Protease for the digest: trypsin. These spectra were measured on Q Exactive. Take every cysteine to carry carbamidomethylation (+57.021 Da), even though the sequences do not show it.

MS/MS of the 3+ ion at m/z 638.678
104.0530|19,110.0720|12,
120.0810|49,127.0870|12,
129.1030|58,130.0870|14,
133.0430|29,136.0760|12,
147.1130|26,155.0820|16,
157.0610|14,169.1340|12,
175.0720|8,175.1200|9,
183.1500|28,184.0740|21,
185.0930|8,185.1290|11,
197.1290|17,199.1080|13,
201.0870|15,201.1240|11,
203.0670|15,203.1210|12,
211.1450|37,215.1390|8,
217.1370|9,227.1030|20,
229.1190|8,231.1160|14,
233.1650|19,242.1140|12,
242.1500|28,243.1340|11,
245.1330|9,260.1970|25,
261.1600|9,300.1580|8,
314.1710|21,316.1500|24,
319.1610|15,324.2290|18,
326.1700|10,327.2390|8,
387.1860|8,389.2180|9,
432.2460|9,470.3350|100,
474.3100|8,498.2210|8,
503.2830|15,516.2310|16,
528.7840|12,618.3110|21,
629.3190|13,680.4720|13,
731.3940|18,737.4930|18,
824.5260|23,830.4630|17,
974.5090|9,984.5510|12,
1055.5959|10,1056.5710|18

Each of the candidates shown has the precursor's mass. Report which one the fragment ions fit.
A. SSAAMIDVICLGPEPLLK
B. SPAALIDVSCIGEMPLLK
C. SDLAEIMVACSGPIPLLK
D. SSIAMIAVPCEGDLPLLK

C; SDLAEIMVACSGPIPLLK.

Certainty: 0.90
Assignments:
* 147.11 = y1
* 260.20 = y2
* 470.34 = y4
* 680.47 = y6
* 737.49 = y7
* 824.53 = y8
* 984.55 = y9
* 1055.60 = y10
* 203.07 = b2
* 316.15 = b3
* 387.19 = b4
* 516.23 = b5
* 629.32 = b6
* 129.10 = y1-H2O
* 130.09 = y1-NH3
* 498.22 = b5-H2O
* 175.07 = a2
* 242.11 = internal SGP
* 300.16 = internal DLA
* 314.17 = internal LAE
* 324.23 = internal IPL
* 104.05 = imm M
* 133.04 = imm C(cam)